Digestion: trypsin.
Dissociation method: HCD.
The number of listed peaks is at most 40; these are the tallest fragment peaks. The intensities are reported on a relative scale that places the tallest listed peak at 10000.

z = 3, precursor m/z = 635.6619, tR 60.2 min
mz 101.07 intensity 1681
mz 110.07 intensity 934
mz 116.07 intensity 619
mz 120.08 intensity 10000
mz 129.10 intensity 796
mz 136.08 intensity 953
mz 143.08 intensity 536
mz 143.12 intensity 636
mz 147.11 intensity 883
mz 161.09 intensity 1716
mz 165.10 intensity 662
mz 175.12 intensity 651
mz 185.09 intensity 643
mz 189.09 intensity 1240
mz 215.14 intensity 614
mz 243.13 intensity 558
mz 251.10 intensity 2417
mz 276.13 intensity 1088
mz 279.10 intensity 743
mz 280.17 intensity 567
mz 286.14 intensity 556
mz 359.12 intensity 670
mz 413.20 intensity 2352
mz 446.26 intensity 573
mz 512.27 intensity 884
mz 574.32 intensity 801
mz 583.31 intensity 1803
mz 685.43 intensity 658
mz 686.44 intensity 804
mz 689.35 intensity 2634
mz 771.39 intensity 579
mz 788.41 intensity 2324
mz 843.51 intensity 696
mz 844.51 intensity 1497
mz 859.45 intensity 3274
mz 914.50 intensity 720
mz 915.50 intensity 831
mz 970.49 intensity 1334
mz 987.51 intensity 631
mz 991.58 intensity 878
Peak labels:
147.11: y1
446.26: y4
574.32: y5
689.35: y6
788.41: y7
859.45: y8
987.51: y9
189.09: b2
286.14: b3
771.39: b8
129.10: y1-18
970.49: y9-17
161.09: a2
185.09: int SP
276.13: int FQ
359.12: int DQD
413.20: int PSID
512.27: int PSIDV
583.31: int PSIDVA
101.07: imm. Q
120.08: imm. F
Ranking:
* TSPSIDVAFQAVDQDALK (confidence 99%)
Modified residues: none; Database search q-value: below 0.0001; Measured neutral mass: 1903.964 Da; Order taken from the database: T1-S2, S4-A8, D15-L17